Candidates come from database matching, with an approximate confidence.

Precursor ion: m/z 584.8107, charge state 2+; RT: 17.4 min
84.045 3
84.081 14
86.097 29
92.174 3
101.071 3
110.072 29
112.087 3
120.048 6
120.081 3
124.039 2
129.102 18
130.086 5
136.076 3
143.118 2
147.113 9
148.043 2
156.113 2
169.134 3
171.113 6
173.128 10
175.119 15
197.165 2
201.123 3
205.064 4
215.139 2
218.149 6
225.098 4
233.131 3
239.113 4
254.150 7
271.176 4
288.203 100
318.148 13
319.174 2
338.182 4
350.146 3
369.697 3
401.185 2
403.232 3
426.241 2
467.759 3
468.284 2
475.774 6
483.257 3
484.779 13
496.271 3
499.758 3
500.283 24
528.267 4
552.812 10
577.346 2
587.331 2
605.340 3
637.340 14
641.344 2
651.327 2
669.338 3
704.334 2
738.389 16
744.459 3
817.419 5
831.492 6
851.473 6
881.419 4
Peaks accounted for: y1 +R (175.119), y2 +I (288.203), y3 +D (403.232), y4 +P (500.283), y5 +H (637.340), y5^2+ (319.174), y6 +T (738.389), y6^2+ (369.697), y7 +I (851.473), y7^2+ (426.241), y8^2+ +M(+15.99) (499.758), y9^2+ +G (528.267), b2 +LG (171.113), b3 +M(+15.99) (318.148), b6 +ITH (669.338), b8 +PD (881.419), y2-17 (271.176), y4-17 (483.257), y8-64^2+ (467.759), y9-64^2+ (496.271), b3-64 (254.150), b5-64 (468.284), b6-64 (605.340), b6-18 (651.327), b8-64 (817.419), a2 (143.118), a6 (641.344), prec-64^2+ (552.812), int(GM(+15.99)) (205.064), int(IT) (215.139), int(TH) (239.113), int(HPD) (350.146), Imm-L/I (86.097), Imm-H (110.072), Imm-R-17 (112.087)
Best candidate: LGM(+15.99)ITHPDIR
Confidence: secure
Modified residues: oxidation on M3 | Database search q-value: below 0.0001 | Protein's organism: Aliivibrio salmonicida

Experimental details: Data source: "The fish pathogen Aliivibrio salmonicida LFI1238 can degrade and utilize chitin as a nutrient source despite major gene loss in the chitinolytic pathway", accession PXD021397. Taxonomy: Aliivibrio salmonicida LFI1238. Sample details: strain: LFI1238; medium: minimal medium with 1% beta-chitin as sole carbon source; time: mid-exponential phase. Protease for the digest: trypsin. Fragmentation by HCD; spectra measured on Q Exactive.